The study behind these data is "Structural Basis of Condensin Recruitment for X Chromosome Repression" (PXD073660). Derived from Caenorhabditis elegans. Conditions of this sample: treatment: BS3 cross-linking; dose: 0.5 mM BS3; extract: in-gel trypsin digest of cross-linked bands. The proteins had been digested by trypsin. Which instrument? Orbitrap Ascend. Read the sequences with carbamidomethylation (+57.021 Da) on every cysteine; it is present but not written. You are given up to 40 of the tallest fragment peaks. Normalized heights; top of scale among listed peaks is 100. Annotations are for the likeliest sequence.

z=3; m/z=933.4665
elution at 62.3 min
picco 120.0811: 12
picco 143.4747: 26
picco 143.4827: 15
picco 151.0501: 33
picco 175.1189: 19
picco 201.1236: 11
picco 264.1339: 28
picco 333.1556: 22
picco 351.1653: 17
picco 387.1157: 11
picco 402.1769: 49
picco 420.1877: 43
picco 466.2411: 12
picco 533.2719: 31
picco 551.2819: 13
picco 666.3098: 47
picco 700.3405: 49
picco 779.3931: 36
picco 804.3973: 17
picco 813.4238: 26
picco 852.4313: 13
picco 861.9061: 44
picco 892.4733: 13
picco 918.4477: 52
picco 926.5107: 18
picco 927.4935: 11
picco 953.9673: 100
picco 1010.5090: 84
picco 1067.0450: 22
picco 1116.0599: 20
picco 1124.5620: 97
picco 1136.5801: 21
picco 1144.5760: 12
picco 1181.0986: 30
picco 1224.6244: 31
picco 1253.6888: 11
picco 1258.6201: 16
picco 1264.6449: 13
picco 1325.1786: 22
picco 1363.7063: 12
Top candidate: none found